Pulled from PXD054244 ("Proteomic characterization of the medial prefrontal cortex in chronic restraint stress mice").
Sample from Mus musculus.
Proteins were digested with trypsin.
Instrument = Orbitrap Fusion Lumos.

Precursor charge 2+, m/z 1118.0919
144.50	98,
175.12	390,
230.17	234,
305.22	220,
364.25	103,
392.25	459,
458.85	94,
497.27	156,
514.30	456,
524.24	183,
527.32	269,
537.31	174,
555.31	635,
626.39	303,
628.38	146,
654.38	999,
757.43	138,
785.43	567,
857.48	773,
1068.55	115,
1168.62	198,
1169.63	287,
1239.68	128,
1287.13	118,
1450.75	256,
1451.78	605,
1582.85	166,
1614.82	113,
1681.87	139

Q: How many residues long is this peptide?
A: 17 residues.

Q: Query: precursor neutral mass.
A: The neutral mass is 2234.169 Da, from (m/z − 1.00728) × 2.

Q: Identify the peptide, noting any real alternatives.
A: [+304.2071]-SYVMPNAPVDETIPLER, probability 99%

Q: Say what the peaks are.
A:
175.12 y1
305.22 intact tag
364.25 a1
392.25 b1
497.27 y4-NH3
514.30 y4
527.32 a2
537.31 b2-H2O
555.31 b2
626.39 a3
654.38 b3
757.43 a4
785.43 b4
857.48 y7
1168.62 y10
1169.63 y10 M+1
1239.68 y11
1450.75 y13

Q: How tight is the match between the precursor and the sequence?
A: We calculate m/z 1118.0862, so the error is +5.1 ppm.

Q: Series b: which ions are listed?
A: b1, b2, b3 and b4.

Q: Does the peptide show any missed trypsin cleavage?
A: None present.

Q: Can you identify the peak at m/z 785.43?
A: The annotation at m/z 785.43 is b4, which stands for the first 4 residues (SYVM), charge 1+.